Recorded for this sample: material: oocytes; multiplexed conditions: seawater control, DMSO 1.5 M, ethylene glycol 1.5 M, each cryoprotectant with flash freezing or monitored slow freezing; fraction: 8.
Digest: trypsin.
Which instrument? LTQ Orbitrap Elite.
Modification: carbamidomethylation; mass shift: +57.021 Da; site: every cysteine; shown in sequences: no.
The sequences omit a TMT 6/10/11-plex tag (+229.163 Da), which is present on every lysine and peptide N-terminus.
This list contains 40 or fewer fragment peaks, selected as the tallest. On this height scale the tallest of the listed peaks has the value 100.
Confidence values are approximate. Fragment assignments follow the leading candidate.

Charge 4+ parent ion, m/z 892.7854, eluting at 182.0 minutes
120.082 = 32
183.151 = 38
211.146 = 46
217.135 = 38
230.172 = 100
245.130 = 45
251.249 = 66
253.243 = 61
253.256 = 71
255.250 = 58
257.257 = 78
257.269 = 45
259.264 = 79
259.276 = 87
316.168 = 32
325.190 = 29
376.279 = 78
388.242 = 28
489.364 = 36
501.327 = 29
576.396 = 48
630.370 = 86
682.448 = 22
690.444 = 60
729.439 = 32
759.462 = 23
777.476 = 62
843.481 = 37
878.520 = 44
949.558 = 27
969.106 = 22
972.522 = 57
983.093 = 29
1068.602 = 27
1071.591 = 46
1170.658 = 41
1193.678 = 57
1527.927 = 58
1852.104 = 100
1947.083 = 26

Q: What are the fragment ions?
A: 120.082 -> imm. F | 183.151 -> int. PL-CO | 211.146 -> int. PL | 217.135 -> int. PF-CO | 230.172 -> cleaved tag | 245.130 -> int. PF | 316.168 -> int. PFA | 325.190 -> int. PLN | 376.279 -> y1 | 388.242 -> b2 | 489.364 -> y2 | 501.327 -> b3 | 576.396 -> y3 | 630.370 -> b4 | 682.448 -> int. KPLN | 690.444 -> y4 | 729.439 -> b5 | 759.462 -> y5-H2O | 777.476 -> y5 | 843.481 -> b6 | 878.520 -> y6 | 949.558 -> y7 | 972.522 -> b7 | 983.093 -> b14++ | 1071.591 -> b8 | 1170.658 -> b9 | 1193.678 -> y9 | 1527.927 -> b10 | 1852.104 -> b13

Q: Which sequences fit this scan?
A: SAIEVNEVVKPLNIPLISPFATSNSLK
ID confidence: high, 99%
Other contenders: nothing close